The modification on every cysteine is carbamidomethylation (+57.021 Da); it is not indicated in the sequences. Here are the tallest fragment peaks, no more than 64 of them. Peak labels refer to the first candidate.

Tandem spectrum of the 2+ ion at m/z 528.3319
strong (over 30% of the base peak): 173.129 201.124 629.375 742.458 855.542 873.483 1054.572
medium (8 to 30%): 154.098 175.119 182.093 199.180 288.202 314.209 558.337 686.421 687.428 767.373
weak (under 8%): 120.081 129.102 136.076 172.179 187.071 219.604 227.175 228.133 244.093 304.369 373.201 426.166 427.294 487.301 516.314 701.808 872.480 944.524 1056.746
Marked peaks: [(175.119, "y1 +R"), (487.301, "y4 +LQA"), (558.337, "y5 +A"), (629.375, "y6 +A"), (742.458, "y7 +I"), (855.542, "y8 +L"), (201.124, "b2 +TV"), (314.209, "b3 +L"), (427.294, "b4 +I"), (173.129, "a2"), (199.180, "int. LI-CO"), (227.175, "int. LI")]
Candidates:
  TVLIAALQAR 99%
Error: -0.6 ppm
Explained intensity: 56%
Cleavages seen: 6 of 9
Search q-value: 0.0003
Neutral mass: 1054.649 Da

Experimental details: Species listed for the study: Spodoptera frugiperda and Trichoplusia ni. Sample conditions: strain: High Five; material: cells; extract: tryptic peptides, high pH reversed-phase prefractionated; method: MaxQuant Andromeda peak list, HCD FTMS. Enzyme used for proteolysis: trypsin. Fragment m/z values are singly charged equivalents where a charge could be assigned, and as recorded otherwise.